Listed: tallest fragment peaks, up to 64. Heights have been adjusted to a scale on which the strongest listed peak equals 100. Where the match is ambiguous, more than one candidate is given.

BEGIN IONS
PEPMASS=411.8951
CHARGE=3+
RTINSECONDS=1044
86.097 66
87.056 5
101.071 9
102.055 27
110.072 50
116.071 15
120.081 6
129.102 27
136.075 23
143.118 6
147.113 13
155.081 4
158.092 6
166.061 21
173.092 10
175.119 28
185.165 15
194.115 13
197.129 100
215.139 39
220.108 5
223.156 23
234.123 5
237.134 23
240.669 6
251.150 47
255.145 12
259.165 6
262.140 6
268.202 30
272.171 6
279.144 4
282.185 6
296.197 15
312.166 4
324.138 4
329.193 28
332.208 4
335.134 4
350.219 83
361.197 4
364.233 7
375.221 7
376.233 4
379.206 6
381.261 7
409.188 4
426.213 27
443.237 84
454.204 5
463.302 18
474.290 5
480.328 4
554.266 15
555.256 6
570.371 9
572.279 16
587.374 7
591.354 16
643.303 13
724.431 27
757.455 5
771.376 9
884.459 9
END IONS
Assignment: VIHIQAENGPR (fairly confident, 95%)
Mods: none | Formula: C53H88N18O16 | Monoisotopic mass: 1232.6626 Da | Mass error: +0.7 ppm | Explained intensity: 55% | Bonds covered: 7 of 10 | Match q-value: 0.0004 | Observed mass: 1232.663 Da | Order not fixed by the main ion series: V1-H3, Q5-A6
Assignments: 443.237: y4, 350.219: b3, 86.097: imm(L/I), 110.072: imm(H), 251.150: internal IH, 175.119: y1, 329.193: y3, 102.055: imm(E), 426.213: y4-NH3, 223.156: internal IH-CO, 463.302: b4, 572.279: y5, 185.165: a2, 554.266: y5-H2O, 255.145: y2-NH3, 884.459: y8, 771.376: y7, 101.071: imm(Q), 364.233: internal IHI, 555.256: y5-NH3, 272.171: y2, 158.092: y1-NH3, 379.206: internal HIQ, 87.056: imm(N), 332.208: b3-H2O, 312.166: y3-NH3, 155.081: internal GP

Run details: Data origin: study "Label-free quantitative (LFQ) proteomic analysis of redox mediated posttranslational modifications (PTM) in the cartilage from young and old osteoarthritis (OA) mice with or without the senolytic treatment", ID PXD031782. The analysed material came from Mus musculus. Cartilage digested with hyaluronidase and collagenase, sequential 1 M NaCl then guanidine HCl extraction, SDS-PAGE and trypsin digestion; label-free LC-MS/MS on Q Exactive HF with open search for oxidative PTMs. Recorded for this sample: strain: C57BL/6; material: knee joint cartilage; health: osteoarthritis (anterior cruciate ligament transection). The digesting enzyme was trypsin. Spectra from Q Exactive HF.